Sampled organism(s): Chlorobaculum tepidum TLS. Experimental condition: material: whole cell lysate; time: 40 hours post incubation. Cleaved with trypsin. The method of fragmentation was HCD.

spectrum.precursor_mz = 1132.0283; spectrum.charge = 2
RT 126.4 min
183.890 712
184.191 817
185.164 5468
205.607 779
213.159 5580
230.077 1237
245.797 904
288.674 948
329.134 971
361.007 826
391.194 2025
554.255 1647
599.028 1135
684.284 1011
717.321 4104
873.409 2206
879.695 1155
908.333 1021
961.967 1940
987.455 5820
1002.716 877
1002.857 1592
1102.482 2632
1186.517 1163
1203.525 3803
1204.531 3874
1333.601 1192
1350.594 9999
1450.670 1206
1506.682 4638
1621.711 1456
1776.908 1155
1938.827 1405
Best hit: LVLSDNDGVFTDNGVYYSER
Match confidence: 99%
Explained intensity: 72%
Bonds covered: 11 of 19
Protein's organism: Chlorobaculum tepidum
Residues the ladder does not order: L1-V2, L3-N6, G8-V9, G14-V15, S18-R20
Interpreted peaks: a2 = 185.164 | b2 = 213.159 | int DN = 230.077 | y3 = 391.194 | y4 = 554.255 | y5 = 717.321 | y7 = 873.409 | y8 = 987.455 | y9 = 1102.482 | y10 = 1203.525 | y10 isotope = 1204.531 | y11 = 1350.594 | y13 = 1506.682 | y14 = 1621.711